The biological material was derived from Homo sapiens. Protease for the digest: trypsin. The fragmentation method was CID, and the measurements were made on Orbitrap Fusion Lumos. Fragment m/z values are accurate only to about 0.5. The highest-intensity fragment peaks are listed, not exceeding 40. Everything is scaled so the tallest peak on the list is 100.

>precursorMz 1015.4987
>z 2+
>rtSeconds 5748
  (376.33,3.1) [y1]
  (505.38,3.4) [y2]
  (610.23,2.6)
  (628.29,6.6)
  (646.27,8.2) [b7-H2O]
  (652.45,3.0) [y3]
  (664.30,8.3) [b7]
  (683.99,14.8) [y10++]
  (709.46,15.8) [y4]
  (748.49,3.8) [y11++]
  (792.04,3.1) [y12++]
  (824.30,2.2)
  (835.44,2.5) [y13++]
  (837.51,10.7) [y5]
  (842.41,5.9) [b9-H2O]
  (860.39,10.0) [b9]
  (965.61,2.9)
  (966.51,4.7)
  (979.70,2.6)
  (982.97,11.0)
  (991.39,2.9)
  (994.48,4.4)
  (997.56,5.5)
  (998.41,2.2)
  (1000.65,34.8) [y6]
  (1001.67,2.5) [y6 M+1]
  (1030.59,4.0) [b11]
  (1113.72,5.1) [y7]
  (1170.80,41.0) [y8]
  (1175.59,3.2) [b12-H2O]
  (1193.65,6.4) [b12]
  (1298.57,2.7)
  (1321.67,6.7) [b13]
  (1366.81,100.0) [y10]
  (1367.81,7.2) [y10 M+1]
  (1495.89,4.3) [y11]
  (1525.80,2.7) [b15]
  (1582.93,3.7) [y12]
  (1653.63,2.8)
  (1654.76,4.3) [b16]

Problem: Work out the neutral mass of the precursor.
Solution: From (m/z − 1.00728) × 2 we get 2028.983 Da.

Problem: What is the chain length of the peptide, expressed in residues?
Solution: It contains 17 residues.

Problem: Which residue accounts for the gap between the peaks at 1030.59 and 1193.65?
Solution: Peak-to-peak difference 163.06; matches tyrosine (Y), residue mass 163.06.

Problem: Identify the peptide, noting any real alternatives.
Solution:
  SDSASSEPVGIYQGFEK[TMT6plex], probability 0.99

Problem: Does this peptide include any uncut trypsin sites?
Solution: Missed cleavages: none.

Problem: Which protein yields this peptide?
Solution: Protein kinase C delta type (PRKCD, Q05655), residues 302 to 318.

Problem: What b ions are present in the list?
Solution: b7, b9, b11, b12, b13, b15 and b16.

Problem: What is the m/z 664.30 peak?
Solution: At m/z 664.30 the ion is b7, which denotes the first 7 residues (SDSASSE), charge 1+.